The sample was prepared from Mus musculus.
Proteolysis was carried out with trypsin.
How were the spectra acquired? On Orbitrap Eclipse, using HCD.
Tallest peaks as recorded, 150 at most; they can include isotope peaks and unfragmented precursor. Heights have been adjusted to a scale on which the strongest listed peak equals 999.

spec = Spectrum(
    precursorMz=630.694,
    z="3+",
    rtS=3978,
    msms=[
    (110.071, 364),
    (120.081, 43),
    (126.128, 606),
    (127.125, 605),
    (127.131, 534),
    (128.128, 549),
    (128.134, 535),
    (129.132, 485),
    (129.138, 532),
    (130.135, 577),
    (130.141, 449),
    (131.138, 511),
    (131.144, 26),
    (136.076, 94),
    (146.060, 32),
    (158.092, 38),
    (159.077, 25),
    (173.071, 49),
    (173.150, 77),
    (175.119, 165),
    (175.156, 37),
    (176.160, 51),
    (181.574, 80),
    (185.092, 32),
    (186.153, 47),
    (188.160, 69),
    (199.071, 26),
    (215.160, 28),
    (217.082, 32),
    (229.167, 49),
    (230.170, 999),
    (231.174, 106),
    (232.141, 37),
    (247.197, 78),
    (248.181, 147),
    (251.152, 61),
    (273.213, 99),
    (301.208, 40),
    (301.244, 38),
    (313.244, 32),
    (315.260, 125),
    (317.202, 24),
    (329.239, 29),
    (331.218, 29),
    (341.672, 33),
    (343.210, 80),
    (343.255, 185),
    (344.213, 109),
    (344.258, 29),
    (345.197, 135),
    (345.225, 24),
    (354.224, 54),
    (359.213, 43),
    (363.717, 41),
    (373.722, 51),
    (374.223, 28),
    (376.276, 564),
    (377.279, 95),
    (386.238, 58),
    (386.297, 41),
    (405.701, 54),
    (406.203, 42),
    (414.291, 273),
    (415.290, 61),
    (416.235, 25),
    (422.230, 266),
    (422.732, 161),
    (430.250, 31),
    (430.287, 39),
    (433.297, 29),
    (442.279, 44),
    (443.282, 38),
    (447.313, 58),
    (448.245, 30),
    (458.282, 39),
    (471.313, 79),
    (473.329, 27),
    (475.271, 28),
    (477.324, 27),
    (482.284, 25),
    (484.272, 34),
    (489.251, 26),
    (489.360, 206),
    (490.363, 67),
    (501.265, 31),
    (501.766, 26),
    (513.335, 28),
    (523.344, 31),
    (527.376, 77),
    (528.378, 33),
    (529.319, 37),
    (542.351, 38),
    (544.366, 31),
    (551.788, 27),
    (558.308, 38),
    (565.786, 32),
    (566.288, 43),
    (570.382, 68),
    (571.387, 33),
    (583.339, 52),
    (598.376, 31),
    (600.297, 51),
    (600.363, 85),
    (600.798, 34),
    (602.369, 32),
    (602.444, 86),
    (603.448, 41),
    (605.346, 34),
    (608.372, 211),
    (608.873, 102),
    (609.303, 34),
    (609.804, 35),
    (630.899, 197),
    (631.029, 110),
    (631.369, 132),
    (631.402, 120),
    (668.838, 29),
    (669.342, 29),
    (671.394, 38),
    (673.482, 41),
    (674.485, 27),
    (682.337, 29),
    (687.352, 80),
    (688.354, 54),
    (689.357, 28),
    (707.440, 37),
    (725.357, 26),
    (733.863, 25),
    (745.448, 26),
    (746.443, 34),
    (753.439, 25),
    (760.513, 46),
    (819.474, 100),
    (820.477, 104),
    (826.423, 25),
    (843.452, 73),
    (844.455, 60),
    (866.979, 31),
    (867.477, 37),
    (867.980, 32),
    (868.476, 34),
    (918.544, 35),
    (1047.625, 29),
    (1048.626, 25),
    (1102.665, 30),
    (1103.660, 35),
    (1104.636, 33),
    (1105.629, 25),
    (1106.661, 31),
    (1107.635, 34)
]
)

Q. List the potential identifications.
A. [+229.1629]-RDVAGDASESALLK[+229.1629] 98%

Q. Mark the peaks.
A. 230.170 [cleaved tag]; 126.128 [reporter ion]; 127.125 [reporter ion]; 130.135 [reporter ion]; 376.276 [y1+]; 128.128 [reporter ion]; 128.134 [reporter ion]; 127.131 [reporter ion]; 129.138 [reporter ion]; 131.138 [reporter ion]; 129.132 [reporter ion]; 130.141 [reporter ion]; 422.230 [b6++]; 489.360 [y2+]; 422.732 [b6++ iso1]; 231.174 [cleaved tag iso1]; 377.279 [y1+ iso1]; 602.444 [y3+]; 600.363 [b3+]; 843.452 [b6+]; 490.363 [y2+ iso1]; 251.152 [b2++]; 844.455 [b6+ iso1]; 583.339 [b3-NH3+]; 600.297 [b10-H2O++]; 760.513 [y5+]; 566.288 [b9++ iso1]; 603.448 [y3+ iso1]; 673.482 [y4+]; 609.804 [b10++ iso1]; 600.798 [b10-H2O++ iso1]; 609.303 [b10++]; 484.272 [b2-NH3+]; 565.786 [b9++]; 501.265 [b8++]; 1047.625 [y8+]; 674.485 [y4+ iso1]; 501.766 [b8++ iso1]; 131.144 [reporter ion]; 826.423 [b6-NH3+]; 1048.626 [y8+ iso1]